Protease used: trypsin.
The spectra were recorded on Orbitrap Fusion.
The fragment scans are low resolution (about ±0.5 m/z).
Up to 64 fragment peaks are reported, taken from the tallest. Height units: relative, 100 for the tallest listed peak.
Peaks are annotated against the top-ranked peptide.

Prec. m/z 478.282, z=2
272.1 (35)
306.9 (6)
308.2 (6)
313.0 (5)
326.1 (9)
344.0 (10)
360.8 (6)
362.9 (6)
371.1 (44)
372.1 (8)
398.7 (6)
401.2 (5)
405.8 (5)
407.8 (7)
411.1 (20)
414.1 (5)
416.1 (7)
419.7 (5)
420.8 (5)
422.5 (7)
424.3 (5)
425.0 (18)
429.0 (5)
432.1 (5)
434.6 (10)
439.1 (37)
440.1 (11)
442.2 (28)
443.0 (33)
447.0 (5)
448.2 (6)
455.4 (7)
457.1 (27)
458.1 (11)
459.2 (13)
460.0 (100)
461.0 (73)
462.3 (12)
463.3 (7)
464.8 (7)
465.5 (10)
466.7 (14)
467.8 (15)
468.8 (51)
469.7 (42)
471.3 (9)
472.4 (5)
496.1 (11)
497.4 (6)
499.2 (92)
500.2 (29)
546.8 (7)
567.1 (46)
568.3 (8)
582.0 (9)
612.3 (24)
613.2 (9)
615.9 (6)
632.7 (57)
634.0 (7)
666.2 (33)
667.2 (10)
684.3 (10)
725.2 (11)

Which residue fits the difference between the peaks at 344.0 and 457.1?
Observed 113.1, residue mass 113.1, matched to leucine or isoleucine (L/I).

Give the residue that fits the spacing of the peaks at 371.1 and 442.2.
Here the gap is 71.1, a match for alanine (A) with its residue mass of 71.0.

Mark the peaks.
272.1 y2+ | 371.1 y3+ | 442.2 y4+ | 499.2 y5+ | 612.3 y6+ | 344.0 b3+ | 457.1 b4+ | 684.3 b7+ | 326.1 b3-H2O+ | 439.1 b4-H2O+ | 496.1 b5-H2O+ | 372.1 y3+ isotope | 440.1 b4-H2O+ isotope | 458.1 b4+ isotope | 500.2 y5+ isotope | 613.2 y6+ isotope

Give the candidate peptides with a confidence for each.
{"ETIIGAVPR": "confident"}

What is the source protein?
Thioredoxin domain-containing protein (KP509_16G010700, A0A8T2SWM4), residues 164 to 172.

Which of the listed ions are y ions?
y2, y3, y4, y5 and y6.